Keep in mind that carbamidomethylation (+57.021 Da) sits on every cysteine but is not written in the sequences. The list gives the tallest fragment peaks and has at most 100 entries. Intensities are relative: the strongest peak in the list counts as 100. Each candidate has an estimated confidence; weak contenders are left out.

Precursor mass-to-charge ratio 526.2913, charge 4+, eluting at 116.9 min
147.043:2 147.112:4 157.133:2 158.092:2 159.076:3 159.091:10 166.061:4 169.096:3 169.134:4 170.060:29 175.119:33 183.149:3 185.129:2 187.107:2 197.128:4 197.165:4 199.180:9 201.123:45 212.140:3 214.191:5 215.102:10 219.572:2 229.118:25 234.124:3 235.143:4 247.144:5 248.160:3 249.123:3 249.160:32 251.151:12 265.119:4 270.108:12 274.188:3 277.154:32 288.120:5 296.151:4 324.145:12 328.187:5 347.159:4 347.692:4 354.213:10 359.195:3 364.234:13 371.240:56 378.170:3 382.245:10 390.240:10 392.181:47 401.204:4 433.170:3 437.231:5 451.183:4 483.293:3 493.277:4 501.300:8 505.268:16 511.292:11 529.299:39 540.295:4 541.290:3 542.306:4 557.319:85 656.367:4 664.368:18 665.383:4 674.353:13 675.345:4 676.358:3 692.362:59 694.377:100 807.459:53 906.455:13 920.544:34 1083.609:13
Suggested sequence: KLGTEYVDLYLIHWPVR 0.99
Chemical formula: C101H152N24O25
Calculated monoisotopic mass: 2101.1360 Da
Share of listed intensity explained: 88%
Cleavages seen: 12 of 16
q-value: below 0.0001
Source protein: NADP-dependent oxidoreductase domain-containing protein (CHR2, I1MQN7)
Location: 107-123
Species: Glycine max
Residues the ladder does not order: K1-E5
Explained peaks:
- 175.119: y1
- 274.188: y2
- 371.240: y3
- 557.319: y4
- 694.377: y5
- 347.692: y5 2+
- 807.459: y6
- 920.544: y7
- 1083.609: y8
- 542.306: y8 2+
- 656.367: y10 2+
- 529.299: b5
- 692.362: b6
- 906.455: b8
- 158.092: y1-NH3
- 354.213: y3-NH3
- 540.295: y4-NH3
- 382.245: b4-H2O
- 511.292: b5-H2O
- 674.353: b6-H2O
- 214.191: a2
- 501.300: a5
- 664.368: a6
- 159.076: GT internal
- 169.134: PV-CO internal
- 187.107: VD-CO internal
- 197.128: PV internal
- 201.123: DL-CO internal
- 215.102: VD internal
- 229.118: DL internal
- 249.160: LY-CO internal
- 251.151: IH internal
- 270.108: GTE-H2O internal
- 277.154: LY internal
- 288.120: GTE internal
- 296.151: HW-CO internal
- 324.145: HW internal
- 328.187: VDL internal
- 364.234: LIH internal
- 390.240: LYL internal
- 392.181: EYV internal
- 401.204: LGTE internal
- 437.231: IHW internal
- 451.183: GTEY internal
- 505.268: DLYL internal
- 159.091: imm. W

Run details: The specimen is from Glycine max. Experimental condition: material: leaf; setting: growth chamber, vermiculite; time: 28 days after planting. Proteolysis: trypsin. Spectra from Q Exactive HF.